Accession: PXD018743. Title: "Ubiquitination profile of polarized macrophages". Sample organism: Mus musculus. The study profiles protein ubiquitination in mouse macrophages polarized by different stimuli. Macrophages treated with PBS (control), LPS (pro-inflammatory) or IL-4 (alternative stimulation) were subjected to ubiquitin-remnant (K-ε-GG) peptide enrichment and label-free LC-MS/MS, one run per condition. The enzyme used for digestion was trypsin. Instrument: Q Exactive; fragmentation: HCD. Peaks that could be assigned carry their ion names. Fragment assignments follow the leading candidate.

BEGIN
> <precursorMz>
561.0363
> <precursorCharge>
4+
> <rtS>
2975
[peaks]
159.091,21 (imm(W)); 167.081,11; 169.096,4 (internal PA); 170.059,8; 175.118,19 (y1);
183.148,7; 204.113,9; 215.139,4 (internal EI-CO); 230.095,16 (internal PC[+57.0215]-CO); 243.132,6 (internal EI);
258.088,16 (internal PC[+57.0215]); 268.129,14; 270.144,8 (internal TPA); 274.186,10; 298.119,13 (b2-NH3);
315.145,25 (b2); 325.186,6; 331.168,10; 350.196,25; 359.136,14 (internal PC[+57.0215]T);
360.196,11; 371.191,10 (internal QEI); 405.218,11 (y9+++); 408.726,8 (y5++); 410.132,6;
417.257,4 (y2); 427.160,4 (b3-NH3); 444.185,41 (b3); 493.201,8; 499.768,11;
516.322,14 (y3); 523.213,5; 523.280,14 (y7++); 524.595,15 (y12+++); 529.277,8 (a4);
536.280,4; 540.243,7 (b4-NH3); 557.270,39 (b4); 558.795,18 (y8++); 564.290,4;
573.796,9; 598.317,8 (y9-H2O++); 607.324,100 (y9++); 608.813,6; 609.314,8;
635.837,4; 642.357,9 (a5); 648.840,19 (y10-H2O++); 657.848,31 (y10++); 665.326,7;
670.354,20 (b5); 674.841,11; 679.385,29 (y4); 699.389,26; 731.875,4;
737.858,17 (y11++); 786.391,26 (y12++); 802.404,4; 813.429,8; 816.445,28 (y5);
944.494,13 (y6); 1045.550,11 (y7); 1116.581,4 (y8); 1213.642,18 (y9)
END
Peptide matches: {"WQEIIPC[+57.0215]TPATQHYVK[+114.0429]R": 0.99}
Modified residues: carbamidomethylation on C7 and a diglycine remnant of ubiquitin on K16
Elemental formula: C100H153N29O28S
Monoisotopic mass: 2240.1161 Da
Mass error: +0.0 ppm
Source protein: Heme oxygenase 1 (Hmox1, P14901)
Protein positions: 101-117
Cleavage: one end was not made by the enzyme